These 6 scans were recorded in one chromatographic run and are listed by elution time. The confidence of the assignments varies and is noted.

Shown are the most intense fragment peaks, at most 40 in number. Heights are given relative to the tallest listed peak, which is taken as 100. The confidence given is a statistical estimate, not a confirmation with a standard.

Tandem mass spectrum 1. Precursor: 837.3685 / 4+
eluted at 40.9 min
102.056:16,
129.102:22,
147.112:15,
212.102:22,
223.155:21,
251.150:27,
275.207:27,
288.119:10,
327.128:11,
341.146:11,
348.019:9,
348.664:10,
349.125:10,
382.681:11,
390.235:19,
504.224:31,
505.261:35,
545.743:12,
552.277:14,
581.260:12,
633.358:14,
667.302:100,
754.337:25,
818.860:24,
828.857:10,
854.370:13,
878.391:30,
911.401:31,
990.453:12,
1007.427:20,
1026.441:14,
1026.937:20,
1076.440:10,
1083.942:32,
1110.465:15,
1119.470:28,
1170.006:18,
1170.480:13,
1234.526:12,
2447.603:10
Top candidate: HIATEDPNETADTENAEASDDEDEIKN(deam)DKK at M+1 (strong, 90%)
Ion assignments:
y1: 147.112
y2: 275.207
y3: 390.235
y4: 505.261
y5: 633.358
y13^2: 754.337
y14^2: 818.860
y15^2: 854.370
y16^2: 911.401
y18^2: 1026.441
y19^2: 1083.942
y20^2: 1119.470
y21^2: 1170.006
y22^2: 1234.526
b2: 251.150
b5: 552.277
b6: 667.302
b7^2: 382.681
b8: 878.391
b9: 1007.427
b9^2: 504.224
y1-H2O: 129.102
y20-H2O^2: 1110.465
b10-H2O^2: 545.743
b11-H2O^2: 581.260
a2: 223.155
PN internal: 212.102
TAD internal: 288.119
DPN internal: 327.128
PNE internal: 341.146
Imm-E: 102.056
y18^2+i: 1026.937

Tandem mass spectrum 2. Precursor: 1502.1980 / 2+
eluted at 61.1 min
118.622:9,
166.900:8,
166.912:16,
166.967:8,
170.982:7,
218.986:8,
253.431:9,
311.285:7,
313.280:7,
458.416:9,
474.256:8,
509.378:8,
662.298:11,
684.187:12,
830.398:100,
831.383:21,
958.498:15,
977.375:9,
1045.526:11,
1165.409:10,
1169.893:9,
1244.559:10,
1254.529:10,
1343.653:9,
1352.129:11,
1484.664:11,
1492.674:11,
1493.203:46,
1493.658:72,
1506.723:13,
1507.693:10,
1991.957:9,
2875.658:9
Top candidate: NANTNGYLYQDQNYGLQSKPATQEER at M+1 (strong, 90%)
Ion assignments:
y5: 662.298
y7: 830.398
y8: 958.498
y9: 1045.526
y17: 1991.957
y23^2: 1352.129
b11: 1254.529
parent-H2O^2: 1492.674
parent-NH3^2: 1493.203

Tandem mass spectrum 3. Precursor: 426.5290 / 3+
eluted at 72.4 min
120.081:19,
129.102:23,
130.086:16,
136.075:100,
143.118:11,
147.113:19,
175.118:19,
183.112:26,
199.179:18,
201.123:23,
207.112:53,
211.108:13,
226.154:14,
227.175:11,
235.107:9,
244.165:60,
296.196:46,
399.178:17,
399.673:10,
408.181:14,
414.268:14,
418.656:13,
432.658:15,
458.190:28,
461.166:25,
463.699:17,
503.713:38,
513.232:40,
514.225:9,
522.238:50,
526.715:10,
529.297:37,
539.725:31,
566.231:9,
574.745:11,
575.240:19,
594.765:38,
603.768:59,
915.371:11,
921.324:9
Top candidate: AYVESFEGLPK with a calcium ion in place of two protons (+37.947 Da) (unlocalised) (strong, 90%)
Ion assignments:
y1: 147.113
y2: 244.165
y4: 414.268
y7^2: 408.181
y9^2: 522.238
y10^2: 603.768
b2: 235.107
b8: 921.324
y1-H2O: 129.102
y1-NH3: 130.086
y2-H2O: 226.154
y7-H2O^2: 399.178
y7-NH3^2: 399.673
y8-H2O^2: 463.699
y9-H2O^2: 513.232
y10-H2O^2: 594.765
a2: 207.112
Imm-F: 120.081
Imm-Y: 136.075

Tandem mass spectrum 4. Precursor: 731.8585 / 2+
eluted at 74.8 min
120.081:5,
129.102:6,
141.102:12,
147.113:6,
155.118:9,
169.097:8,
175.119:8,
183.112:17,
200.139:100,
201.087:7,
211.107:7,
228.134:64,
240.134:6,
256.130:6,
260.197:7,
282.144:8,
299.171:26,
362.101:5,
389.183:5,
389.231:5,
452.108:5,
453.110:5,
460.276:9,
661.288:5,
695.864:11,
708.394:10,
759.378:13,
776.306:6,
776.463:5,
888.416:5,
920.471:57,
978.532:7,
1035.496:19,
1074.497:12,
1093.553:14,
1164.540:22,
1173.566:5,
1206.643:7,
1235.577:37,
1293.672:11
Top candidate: NLAEDPDTFAELK (very strong, 99%)
Ion assignments:
y1: 147.113
y2: 260.197
y4: 460.276
y6: 708.394
y8: 920.471
y9: 1035.496
y10: 1164.540
y11: 1235.577
b2: 228.134
b3: 299.171
y1-H2O: 129.102
b2-NH3: 211.107
b3-NH3: 282.144
a2: 200.139
AE internal: 201.087
Imm-F: 120.081

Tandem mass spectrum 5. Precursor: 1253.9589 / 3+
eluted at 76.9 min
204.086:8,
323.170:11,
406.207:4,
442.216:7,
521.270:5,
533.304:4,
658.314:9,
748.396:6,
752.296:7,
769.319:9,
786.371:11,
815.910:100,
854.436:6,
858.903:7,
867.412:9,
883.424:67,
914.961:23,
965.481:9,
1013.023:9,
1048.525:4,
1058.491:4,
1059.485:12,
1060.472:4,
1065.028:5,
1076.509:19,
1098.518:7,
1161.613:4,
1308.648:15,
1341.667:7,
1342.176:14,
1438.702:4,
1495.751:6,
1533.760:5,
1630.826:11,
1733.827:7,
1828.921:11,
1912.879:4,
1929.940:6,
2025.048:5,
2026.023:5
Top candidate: QSNNSHTPPLPPQTYAPVPTPPQPISQPPPNESSR at M+2 (strong, 90%)
Ion assignments:
y7: 786.371
y8: 883.424
y8^2: 442.216
y10: 1098.518
y12: 1308.648
y14: 1533.760
y15: 1630.826
y15^2: 815.910
y17: 1828.921
y17^2: 914.961
y19: 2025.048
y19^2: 1013.023
y20^2: 1048.525
y25^2: 1341.667
b7: 769.319
b10: 1076.509
b16: 1733.827
b16^2: 867.412
b18: 1929.940
b18^2: 965.481
b7-NH3: 752.296
b10-H2O: 1058.491
b10-NH3: 1059.485
b16-NH3^2: 858.903
PPQ internal: 323.170
PPPN internal: 406.207
PTPPQ internal: 521.270
PLPPQ internal: 533.304
PPQTYA internal: 658.314
y25^2+i: 1342.176

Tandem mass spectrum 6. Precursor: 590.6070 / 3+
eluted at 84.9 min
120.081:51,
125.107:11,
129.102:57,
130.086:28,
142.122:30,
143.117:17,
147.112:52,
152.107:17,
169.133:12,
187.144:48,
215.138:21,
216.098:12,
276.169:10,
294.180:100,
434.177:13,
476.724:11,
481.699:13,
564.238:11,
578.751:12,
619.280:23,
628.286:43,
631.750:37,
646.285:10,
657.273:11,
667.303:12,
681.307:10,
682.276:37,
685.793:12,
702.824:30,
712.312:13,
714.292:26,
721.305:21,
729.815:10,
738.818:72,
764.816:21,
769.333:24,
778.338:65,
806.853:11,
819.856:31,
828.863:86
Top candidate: no reliable match

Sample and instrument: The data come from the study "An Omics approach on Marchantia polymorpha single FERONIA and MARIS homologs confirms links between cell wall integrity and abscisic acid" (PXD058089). Taxon: Marchantia polymorpha. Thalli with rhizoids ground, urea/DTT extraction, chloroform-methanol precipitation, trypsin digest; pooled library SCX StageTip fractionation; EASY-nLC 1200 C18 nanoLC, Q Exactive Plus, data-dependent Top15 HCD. Conditions of this sample: run type: fraction series; material: thallus with rhizoids; pooled conditions: Tak-1, Tak-2, Mpfer-1, Mpmri-1; extract: strong cation exchange fractionation; fraction: SCX fraction 5. Proteins were subjected to digestion with trypsin. Precursors were fragmented using HCD; instrument: Q Exactive Plus.